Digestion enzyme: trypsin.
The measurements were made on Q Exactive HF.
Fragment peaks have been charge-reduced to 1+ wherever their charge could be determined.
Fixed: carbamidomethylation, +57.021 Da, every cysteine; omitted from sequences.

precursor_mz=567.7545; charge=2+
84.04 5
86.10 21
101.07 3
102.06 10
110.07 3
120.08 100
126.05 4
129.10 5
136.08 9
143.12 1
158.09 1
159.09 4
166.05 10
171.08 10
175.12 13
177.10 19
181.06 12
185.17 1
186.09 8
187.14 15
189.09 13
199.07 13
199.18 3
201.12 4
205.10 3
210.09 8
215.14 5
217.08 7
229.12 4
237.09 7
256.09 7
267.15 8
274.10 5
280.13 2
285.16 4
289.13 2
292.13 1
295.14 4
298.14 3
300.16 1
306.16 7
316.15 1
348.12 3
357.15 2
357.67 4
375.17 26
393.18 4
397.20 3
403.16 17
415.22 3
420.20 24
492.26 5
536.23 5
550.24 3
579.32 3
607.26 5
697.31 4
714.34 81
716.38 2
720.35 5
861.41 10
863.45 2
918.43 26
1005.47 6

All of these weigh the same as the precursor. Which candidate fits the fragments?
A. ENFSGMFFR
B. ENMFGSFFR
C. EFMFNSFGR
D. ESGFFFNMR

ESGFFFNMR, listed as D. Matched b and y ion counts: 2 for A, 2 for B, 2 for C and 10 for D.

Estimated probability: 0.99
Matched peaks:
84.04 immonium E-18
102.06 a1
120.08 immonium F
158.09 y1-17
175.12 y1
177.10 GF-28 internal
189.09 a2
199.07 b2-18
205.10 GF internal
217.08 b2
256.09 b3-18
267.15 FF-28 internal
274.10 b3
289.13 y2-17
292.13 SGF internal
295.14 FF internal
306.16 y2
357.67 y5^2
403.16 b4-18
420.20 y3
697.31 y5-17
714.34 y5
861.41 y6
918.43 y7
1005.47 y8